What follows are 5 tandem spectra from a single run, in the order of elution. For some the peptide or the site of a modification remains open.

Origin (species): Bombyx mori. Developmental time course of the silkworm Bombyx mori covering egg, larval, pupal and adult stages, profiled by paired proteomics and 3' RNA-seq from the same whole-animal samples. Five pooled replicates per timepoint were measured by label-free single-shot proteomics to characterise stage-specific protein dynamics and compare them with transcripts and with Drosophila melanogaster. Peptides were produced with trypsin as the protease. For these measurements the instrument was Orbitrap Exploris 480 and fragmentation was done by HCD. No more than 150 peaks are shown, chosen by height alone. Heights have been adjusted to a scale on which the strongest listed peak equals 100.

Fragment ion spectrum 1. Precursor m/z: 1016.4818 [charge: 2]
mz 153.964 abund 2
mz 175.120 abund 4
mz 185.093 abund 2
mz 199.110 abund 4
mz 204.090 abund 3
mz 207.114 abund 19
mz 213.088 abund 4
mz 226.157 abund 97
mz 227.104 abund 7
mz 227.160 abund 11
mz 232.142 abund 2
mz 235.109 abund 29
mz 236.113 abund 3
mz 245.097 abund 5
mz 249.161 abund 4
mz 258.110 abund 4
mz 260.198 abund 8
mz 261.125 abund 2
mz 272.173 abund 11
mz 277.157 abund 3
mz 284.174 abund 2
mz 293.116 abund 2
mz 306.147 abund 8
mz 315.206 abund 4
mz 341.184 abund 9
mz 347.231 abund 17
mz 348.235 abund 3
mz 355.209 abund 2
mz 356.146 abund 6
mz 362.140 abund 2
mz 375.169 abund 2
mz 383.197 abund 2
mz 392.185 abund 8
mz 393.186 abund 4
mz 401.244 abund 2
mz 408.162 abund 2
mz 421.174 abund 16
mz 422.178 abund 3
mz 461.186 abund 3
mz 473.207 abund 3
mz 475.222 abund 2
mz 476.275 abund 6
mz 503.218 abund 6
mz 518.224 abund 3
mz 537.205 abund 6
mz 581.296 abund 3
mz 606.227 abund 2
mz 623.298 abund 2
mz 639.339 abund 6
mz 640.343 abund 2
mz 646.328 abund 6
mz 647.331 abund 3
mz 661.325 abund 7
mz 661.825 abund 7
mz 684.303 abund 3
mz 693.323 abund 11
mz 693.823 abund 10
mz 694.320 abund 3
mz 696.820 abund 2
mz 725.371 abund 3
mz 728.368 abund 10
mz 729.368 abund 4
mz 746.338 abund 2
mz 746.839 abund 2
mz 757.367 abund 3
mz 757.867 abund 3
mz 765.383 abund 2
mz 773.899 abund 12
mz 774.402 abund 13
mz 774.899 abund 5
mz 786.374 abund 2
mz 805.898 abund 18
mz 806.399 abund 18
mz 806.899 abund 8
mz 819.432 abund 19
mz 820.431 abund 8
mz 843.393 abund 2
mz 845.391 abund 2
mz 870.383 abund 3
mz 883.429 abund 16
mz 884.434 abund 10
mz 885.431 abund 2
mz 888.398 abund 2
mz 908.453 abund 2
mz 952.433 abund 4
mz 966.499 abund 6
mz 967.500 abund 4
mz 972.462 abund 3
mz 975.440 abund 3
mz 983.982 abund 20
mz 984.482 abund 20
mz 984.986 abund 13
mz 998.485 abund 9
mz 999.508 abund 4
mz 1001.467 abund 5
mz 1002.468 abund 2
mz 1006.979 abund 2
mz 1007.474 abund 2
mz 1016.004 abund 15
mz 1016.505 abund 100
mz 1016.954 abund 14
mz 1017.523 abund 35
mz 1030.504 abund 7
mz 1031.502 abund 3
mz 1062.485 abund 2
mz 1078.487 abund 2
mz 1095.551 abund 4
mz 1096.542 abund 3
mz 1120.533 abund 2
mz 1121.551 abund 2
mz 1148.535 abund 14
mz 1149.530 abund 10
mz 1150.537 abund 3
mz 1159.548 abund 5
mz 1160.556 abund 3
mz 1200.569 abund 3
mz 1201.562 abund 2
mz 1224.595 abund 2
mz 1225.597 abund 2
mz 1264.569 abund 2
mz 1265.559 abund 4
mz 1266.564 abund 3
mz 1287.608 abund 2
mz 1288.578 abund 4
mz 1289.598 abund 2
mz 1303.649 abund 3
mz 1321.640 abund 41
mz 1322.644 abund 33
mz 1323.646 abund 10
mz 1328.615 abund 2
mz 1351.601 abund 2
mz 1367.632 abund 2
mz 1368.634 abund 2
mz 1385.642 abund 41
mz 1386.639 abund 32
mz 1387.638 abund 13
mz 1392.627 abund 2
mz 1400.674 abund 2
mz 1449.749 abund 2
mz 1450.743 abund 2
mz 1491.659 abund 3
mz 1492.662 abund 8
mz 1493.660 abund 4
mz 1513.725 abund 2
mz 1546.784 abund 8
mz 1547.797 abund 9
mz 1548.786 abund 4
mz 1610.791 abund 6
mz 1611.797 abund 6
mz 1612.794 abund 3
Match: YAADPKPEEFPM(ox)YESLK isolated at M+1
Probability: 0.99
Calculated monoisotopic mass: 2029.9343 Da
Neutral mass: 2030.949 Da (M+1 peak)
Order taken from the database: Y1-A2, L16-K17
Labelled peaks:
- y2, 260.198
- y3, 347.231
- y4, 476.275
- y5, 639.339
- y6, 786.374
- y7, 883.429
- y8, 1030.504
- y9, 1159.548
- y10, 1288.578
- y11, 1385.642
- y11++, 693.323
- y12, 1513.725
- y12++, 757.367
- y13, 1610.791
- y13++, 805.898
- b2, 235.109
- b3, 306.147
- b4, 421.174
- b5, 518.224
- b6, 646.328
- b9, 1001.467
- b10, 1148.535
- b11++, 623.298
- b12, 1392.627
- b12++, 696.820
- y7-CH4SO, 819.432
- y8-CH4SO, 966.499
- y9-CH4SO, 1095.551
- y10-CH4SO, 1224.595
- y11-CH4SO, 1321.640
- y11-H2O, 1367.632
- y11-CH4SO++, 661.325
- y13-CH4SO, 1546.784
- y13-CH4SO++, 773.899
- b7-H2O, 725.371
- a2, 207.114
- a10, 1120.533
- precursor-CH4SO++, 983.982
- precursor-H2O++, 1006.979
- internal-AAD, 258.110
- internal-DPK, 341.184
- internal-PEE, 356.146
- internal-PM(ox)Y, 408.162
- internal-PEEF, 503.218
- internal-PM(ox)YE, 537.205
- internal-PKPEE, 581.296
- internal-PKPEEF, 728.368
- b2 iso1, 236.113
- y3 iso1, 348.235
- b4 iso1, 422.178
- y5 iso1, 640.343
- b6 iso1, 647.331
- y11-CH4SO++ iso1, 661.825
- y11++ iso1, 693.823
- y11++ iso2, 694.320
- internal-PKPEEF iso1, 729.368
- y12++ iso1, 757.867
- y13-CH4SO++ iso1, 774.402
- y13-CH4SO++ iso2, 774.899
- y13++ iso1, 806.399
- y13++ iso2, 806.899
- y7-CH4SO iso1, 820.431
- y7 iso1, 884.434
- y7 iso2, 885.431
- y8-CH4SO iso1, 967.500
- precursor-CH4SO++ iso1, 984.482
- precursor-CH4SO++ iso2, 984.986
- b9 iso1, 1002.468
- precursor-H2O++ iso1, 1007.474
- y8 iso1, 1031.502
- b10 iso1, 1149.530
- b10 iso2, 1150.537
- y9 iso1, 1160.556
- y10-CH4SO iso1, 1225.597
- y11-CH4SO iso1, 1322.644
- y11-CH4SO iso2, 1323.646
- y11-H2O iso1, 1368.634
- y11 iso1, 1386.639
- y11 iso2, 1387.638
- y13-CH4SO iso1, 1547.797
- y13 iso1, 1611.797
- y13 iso2, 1612.794

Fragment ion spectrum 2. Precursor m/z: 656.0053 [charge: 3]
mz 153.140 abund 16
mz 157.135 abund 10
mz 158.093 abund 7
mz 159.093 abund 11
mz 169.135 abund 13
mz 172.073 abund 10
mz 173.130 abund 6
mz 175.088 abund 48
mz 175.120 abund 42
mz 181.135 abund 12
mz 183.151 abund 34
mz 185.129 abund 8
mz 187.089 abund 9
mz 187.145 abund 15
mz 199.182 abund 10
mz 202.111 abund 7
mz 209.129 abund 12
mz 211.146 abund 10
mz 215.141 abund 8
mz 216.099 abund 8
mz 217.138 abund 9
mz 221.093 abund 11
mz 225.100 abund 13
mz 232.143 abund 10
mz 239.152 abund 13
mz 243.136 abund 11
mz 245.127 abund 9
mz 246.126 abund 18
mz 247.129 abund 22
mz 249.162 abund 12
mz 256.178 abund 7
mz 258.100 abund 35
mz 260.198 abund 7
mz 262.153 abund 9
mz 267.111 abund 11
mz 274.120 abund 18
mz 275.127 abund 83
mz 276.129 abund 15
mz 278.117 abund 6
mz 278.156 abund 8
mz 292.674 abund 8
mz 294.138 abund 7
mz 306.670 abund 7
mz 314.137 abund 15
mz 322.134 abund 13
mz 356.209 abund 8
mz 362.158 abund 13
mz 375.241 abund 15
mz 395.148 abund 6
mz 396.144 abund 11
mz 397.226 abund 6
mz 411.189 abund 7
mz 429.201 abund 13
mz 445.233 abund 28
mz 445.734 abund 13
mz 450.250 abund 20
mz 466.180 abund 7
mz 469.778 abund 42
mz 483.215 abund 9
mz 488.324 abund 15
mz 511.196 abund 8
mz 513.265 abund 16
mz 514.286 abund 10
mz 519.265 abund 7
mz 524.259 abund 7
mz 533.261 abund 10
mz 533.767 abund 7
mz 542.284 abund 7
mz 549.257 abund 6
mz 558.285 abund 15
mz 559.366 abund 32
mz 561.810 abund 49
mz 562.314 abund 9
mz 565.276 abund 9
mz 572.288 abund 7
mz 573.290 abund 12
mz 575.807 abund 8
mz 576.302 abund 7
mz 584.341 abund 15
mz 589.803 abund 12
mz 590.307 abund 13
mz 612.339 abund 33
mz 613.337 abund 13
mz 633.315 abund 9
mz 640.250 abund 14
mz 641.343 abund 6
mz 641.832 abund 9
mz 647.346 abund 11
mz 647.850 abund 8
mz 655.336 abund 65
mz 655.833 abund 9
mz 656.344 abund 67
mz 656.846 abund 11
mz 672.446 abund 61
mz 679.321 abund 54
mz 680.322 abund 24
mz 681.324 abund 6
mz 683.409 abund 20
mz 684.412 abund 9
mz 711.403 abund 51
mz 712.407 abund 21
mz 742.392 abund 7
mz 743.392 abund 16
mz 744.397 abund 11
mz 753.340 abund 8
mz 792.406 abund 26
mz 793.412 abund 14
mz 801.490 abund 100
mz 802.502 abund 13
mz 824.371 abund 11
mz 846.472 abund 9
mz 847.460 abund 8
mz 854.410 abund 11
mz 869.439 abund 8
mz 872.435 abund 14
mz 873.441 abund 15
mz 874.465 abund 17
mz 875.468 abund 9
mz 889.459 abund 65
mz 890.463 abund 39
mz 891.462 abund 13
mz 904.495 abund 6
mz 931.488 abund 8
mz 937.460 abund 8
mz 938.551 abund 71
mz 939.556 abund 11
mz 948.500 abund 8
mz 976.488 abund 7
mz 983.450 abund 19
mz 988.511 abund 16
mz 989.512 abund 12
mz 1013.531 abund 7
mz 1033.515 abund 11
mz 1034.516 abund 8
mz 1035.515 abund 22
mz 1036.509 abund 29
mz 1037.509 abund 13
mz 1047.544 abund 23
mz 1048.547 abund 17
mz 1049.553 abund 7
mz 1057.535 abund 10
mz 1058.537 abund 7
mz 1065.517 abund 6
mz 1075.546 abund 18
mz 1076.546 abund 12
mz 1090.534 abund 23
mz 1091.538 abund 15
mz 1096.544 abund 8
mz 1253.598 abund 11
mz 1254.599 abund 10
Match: VRPC(cam)VVYGGSPINDQFR isolated at M+2
Probability: 0.99
Calculated monoisotopic mass: 1962.9734 Da
Neutral mass: 1964.994 Da (M+2 peak)
Order taken from the database: V1-R2, P3-C4, Q15-F16
Labelled peaks:
- y1, 175.120
- y3, 450.250
- y4, 565.276
- y5, 679.321
- y6, 792.406
- y7, 889.459
- y7++, 445.233
- y8, 976.488
- y9, 1033.515
- y10, 1090.534
- y11, 1253.598
- b2, 256.178
- b4, 513.265
- b5, 612.339
- b5++, 306.670
- b6, 711.403
- b6++, 356.209
- b7, 874.465
- b8, 931.488
- b9, 988.511
- b10, 1075.546
- y1-NH3, 158.093
- y7-NH3, 872.435
- b2-NH3, 239.152
- b10-H2O, 1057.535
- a5, 584.341
- a6, 683.409
- a7, 846.472
- a10, 1047.544
- precursor+++, 655.336
- internal-YGG, 278.117
- y7++ iso1, 445.734
- b5 iso1, 613.337
- y5 iso1, 680.322
- y5 iso2, 681.324
- a6 iso1, 684.412
- b6 iso1, 712.407
- y6 iso1, 793.412
- y7-NH3 iso1, 873.441
- b7 iso1, 875.468
- y7 iso1, 890.463
- y7 iso2, 891.462
- b9 iso1, 989.512
- y9 iso1, 1034.516
- y9 iso2, 1035.515
- a10 iso1, 1048.547
- a10 iso2, 1049.553
- b10-H2O iso1, 1058.537
- b10 iso1, 1076.546
- y10 iso1, 1091.538
- y11 iso1, 1254.599

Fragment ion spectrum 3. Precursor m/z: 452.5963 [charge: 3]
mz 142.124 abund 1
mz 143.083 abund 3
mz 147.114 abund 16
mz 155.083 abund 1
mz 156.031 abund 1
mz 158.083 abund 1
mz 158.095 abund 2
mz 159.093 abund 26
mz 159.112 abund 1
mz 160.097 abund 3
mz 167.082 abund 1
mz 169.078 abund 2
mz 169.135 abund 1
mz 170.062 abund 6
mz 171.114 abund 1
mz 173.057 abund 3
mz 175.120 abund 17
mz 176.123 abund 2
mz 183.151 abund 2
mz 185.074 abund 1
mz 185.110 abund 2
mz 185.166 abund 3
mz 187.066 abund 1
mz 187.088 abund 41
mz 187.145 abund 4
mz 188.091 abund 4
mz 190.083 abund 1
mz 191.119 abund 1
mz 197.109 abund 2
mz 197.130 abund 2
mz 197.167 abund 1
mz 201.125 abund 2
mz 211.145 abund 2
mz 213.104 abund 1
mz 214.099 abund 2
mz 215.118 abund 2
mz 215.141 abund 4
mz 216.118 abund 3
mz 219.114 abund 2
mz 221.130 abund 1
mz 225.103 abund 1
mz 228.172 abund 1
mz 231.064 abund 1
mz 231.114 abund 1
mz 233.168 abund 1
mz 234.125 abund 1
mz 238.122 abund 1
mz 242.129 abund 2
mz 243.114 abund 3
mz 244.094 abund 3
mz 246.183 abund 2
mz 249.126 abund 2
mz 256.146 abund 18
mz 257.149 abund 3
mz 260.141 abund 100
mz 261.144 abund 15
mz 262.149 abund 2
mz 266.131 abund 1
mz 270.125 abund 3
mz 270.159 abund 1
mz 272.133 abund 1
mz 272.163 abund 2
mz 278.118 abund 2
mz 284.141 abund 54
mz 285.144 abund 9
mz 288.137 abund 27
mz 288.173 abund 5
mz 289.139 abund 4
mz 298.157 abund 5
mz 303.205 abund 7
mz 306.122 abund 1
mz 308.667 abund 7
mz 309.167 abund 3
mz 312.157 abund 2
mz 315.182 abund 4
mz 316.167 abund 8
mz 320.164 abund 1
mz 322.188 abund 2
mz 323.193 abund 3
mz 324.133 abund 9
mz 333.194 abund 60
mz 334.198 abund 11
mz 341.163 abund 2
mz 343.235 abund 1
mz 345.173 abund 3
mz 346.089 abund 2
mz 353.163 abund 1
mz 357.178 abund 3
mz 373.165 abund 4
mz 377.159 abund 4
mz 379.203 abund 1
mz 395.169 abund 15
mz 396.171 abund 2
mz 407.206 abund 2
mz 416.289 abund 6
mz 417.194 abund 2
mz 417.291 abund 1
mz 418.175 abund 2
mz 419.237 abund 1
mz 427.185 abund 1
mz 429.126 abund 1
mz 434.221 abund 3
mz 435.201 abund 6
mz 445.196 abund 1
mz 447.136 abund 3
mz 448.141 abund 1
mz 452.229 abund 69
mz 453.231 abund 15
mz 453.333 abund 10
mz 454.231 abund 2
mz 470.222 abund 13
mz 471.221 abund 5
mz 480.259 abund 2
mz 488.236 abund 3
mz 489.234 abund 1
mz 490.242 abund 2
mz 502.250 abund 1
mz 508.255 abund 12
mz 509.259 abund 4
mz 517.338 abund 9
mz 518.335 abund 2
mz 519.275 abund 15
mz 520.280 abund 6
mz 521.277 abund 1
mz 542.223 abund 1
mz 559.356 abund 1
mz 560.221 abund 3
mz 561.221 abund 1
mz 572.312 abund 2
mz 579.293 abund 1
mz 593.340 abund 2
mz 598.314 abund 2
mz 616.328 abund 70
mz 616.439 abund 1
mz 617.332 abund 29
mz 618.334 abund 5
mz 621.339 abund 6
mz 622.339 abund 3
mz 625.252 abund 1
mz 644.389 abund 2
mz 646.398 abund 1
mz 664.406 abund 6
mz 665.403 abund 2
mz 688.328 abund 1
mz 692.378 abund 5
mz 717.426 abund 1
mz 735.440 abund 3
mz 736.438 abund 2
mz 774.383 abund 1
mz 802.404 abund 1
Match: EH(cam)ALLAFTLGVK
Probability: 0.25
Lower-ranked matches: (cam)-EHALLAFTLGVK 0.10
Neutral mass: 1354.767 Da
Labelled peaks, assuming the first:
- y1, 147.114
- y2, 246.183
- y3, 303.205
- y4, 416.289
- y5, 517.338
- y6, 664.406
- y7, 735.440
- b2, 324.133
- b3, 395.169
- b4, 508.255
- b5, 621.339
- b6, 692.378
- y2-H2O, 228.172
- y6-H2O, 646.398
- b2-H2O, 306.122
- b3-H2O, 377.159
- b4-H2O, 490.242
- a4, 480.259
- b3 iso1, 396.171
- y4 iso1, 417.291
- b4 iso1, 509.259
- b5 iso1, 622.339
- y6 iso1, 665.403
- y7 iso1, 736.438

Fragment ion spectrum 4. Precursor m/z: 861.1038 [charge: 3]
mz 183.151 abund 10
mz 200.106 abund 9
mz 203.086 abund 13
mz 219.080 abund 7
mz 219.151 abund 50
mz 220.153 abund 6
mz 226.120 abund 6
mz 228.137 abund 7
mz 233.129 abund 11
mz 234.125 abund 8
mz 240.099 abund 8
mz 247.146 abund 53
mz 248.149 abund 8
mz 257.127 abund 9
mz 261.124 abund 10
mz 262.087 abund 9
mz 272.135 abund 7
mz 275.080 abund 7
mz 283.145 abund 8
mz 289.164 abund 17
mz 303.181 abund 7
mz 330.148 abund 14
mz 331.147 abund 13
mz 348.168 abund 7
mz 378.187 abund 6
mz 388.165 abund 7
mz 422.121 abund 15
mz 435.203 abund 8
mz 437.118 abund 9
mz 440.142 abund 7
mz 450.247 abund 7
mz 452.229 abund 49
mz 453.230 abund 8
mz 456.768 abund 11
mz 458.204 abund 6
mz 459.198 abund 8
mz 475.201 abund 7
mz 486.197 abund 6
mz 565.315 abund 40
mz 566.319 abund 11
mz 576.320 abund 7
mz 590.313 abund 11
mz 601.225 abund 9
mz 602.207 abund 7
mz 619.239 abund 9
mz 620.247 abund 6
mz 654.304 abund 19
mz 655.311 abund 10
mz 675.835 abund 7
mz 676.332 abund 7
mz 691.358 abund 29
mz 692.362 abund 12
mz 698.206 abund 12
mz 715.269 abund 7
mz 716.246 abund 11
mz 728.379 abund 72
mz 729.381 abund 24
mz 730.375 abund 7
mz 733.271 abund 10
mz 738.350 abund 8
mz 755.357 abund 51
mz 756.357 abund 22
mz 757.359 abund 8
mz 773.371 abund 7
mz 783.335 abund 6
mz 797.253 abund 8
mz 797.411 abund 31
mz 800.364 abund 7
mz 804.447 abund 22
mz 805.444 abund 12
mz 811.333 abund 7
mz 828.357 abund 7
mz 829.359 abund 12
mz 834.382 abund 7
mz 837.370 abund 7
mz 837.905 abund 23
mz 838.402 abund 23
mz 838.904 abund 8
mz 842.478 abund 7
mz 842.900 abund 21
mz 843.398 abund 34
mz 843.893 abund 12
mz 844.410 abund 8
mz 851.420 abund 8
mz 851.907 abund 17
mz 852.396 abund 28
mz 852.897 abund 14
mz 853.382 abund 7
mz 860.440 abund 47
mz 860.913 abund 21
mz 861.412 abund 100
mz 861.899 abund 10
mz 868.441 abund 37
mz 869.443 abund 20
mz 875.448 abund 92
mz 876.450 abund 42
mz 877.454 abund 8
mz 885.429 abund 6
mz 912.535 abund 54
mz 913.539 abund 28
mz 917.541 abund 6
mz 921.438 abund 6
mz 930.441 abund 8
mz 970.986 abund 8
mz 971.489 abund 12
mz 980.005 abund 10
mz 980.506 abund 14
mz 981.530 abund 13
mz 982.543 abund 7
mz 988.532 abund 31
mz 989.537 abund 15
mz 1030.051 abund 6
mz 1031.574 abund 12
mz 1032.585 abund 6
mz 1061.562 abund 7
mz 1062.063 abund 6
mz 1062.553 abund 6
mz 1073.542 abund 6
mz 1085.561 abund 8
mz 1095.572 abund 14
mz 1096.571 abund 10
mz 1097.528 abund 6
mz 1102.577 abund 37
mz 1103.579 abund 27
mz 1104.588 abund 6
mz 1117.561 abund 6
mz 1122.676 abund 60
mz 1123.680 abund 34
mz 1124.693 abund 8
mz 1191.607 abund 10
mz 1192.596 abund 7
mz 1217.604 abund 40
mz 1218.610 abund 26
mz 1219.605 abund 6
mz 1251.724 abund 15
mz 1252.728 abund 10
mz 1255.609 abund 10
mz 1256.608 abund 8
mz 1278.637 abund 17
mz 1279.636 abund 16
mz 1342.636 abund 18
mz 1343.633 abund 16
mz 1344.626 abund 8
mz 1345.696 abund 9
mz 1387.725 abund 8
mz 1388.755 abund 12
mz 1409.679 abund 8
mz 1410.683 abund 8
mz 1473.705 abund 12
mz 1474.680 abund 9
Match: MAQQYFLM(ox)YHEPIPTAQLVQR isolated at M+1
Probability: 0.80
Neutral mass: 2580.290 Da (M+1 peak)
Labelled peaks:
- y2, 303.181
- y8, 912.535
- y8++, 456.768
- y10, 1122.676
- y11, 1251.724
- y12, 1388.755
- y16++, 980.005
- y17++, 1061.562
- b2, 203.086
- b3, 331.147
- b4, 459.198
- y16-NH3++, 971.489
- y8 iso1, 913.539
- y16++ iso1, 980.506
- y17++ iso1, 1062.063
- y10 iso1, 1123.680
- y10 iso2, 1124.693
- y11 iso1, 1252.728

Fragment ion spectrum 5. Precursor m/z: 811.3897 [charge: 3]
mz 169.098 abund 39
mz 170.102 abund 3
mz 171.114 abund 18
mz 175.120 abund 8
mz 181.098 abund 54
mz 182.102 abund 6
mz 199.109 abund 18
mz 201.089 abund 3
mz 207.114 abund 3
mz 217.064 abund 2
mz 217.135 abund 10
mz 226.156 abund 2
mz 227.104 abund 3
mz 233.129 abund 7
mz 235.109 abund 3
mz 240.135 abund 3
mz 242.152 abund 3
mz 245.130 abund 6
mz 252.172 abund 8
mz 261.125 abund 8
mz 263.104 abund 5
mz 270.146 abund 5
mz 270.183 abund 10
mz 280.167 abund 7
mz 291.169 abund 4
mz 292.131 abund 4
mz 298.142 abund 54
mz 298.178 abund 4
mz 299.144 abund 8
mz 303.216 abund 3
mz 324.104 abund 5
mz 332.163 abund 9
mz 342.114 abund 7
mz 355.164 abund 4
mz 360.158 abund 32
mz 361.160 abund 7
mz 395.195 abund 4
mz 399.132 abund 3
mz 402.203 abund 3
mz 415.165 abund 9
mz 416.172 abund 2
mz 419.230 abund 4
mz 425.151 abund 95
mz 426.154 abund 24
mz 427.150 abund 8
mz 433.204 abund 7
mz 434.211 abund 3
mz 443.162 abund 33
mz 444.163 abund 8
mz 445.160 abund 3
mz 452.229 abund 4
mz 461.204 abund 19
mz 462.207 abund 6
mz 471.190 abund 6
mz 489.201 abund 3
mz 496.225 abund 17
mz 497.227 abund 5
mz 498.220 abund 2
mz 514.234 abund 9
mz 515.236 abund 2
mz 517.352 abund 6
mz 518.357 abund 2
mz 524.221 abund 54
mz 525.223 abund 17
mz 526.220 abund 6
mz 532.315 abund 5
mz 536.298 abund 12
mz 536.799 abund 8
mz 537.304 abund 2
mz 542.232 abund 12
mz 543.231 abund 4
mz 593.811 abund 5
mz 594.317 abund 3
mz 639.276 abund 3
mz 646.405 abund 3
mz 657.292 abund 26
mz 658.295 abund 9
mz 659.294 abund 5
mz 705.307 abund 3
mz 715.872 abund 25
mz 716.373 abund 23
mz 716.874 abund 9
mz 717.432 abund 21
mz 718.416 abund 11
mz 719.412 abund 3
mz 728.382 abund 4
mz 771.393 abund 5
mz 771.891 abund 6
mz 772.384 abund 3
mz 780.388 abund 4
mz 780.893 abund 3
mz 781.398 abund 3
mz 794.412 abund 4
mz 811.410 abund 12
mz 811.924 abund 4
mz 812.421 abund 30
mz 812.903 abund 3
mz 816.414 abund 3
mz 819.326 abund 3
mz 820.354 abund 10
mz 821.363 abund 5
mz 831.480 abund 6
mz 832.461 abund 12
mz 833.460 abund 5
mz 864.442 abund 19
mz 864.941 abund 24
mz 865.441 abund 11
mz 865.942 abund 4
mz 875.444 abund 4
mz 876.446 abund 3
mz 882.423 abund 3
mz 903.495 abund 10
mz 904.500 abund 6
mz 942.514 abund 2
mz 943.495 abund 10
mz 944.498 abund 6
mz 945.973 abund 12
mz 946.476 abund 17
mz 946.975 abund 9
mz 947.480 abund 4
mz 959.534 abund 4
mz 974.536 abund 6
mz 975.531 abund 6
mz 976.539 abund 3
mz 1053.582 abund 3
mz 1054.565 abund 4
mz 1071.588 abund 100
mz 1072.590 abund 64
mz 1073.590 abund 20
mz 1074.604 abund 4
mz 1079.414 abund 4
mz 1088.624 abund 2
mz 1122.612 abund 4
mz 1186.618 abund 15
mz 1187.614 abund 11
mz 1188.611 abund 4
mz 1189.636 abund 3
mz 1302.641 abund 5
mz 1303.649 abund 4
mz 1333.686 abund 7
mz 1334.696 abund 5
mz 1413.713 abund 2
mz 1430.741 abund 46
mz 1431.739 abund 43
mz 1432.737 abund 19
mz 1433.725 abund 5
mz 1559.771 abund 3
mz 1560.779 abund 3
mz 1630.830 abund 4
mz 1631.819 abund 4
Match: C(pyrocam)TPTVYPAEPFDPAADAETLRK
Probability: 0.70
Neutral mass: 2431.147 Da
Labelled peaks:
- y2, 303.216
- y4, 517.352
- y6, 717.432
- y7, 832.461
- y8, 903.495
- y9, 974.536
- y10, 1071.588
- y10++, 536.298
- y11, 1186.618
- y11++, 593.811
- y12, 1333.686
- y13, 1430.741
- y13++, 715.872
- y14, 1559.771
- y14++, 780.388
- y15, 1630.830
- y16++, 864.442
- y17++, 945.973
- b3, 342.114
- b4, 443.162
- b5, 542.232
- y10-H2O, 1053.582
- y10-NH3, 1054.565
- y13-NH3, 1413.713
- y14-H2O++, 771.393
- b3-H2O, 324.104
- b4-H2O, 425.151
- b5-H2O, 524.221
- a2, 217.064
- a4, 415.165
- a5, 514.234
- internal-PA, 169.098
- internal-TP-CO, 171.114
- internal-TP-H2O, 181.098
- internal-TP, 199.109
- internal-AE, 201.089
- internal-PF-CO, 217.135
- internal-EP, 227.104
- internal-YP-CO, 233.129
- internal-FD-CO, 235.109
- internal-PAA, 240.135
- internal-PF, 245.130
- internal-YP, 261.125
- internal-FD, 263.104
- internal-PTV-H2O, 280.167
- internal-PAE, 298.142
- internal-PTV, 298.178
- internal-YPA, 332.163
- internal-DPAA, 355.164
- internal-PFD, 360.158
- internal-PAEP, 395.195
- internal-YPAE, 461.204
- internal-EPFD, 489.201
- internal-PAEPFD, 657.292
- internal-PA iso1, 170.102
- internal-TP-H2O iso1, 182.102
- internal-PAE iso1, 299.144
- internal-PFD iso1, 361.160
- a4 iso1, 416.172
- b4-H2O iso1, 426.154
- b4 iso1, 444.163
- internal-YPAE iso1, 462.207
- a5 iso1, 515.236
- y4 iso1, 518.357
- b5-H2O iso1, 525.223
- y10++ iso1, 536.799
- y10++ iso2, 537.304
- b5 iso1, 543.231
- y11++ iso1, 594.317
- internal-PAEPFD iso1, 658.295
- internal-PAEPFD iso2, 659.294
- y13++ iso1, 716.373
- y13++ iso2, 716.874
- y14-H2O++ iso1, 771.891
- y14++ iso1, 780.893
- y14++ iso2, 781.398
- y7 iso1, 833.460
- y16++ iso1, 864.941
- y16++ iso2, 865.441
- y16++ iso3, 865.942
- y8 iso1, 904.500
- y17++ iso1, 946.476
- y17++ iso2, 946.975
- y17++ iso3, 947.480
- y9 iso1, 975.531
- y9 iso2, 976.539
- y10 iso1, 1072.590
- y10 iso2, 1073.590
- y11 iso1, 1187.614
- y11 iso2, 1188.611
- y12 iso1, 1334.696
- y13 iso1, 1431.739
- y13 iso2, 1432.737
- y14 iso1, 1560.779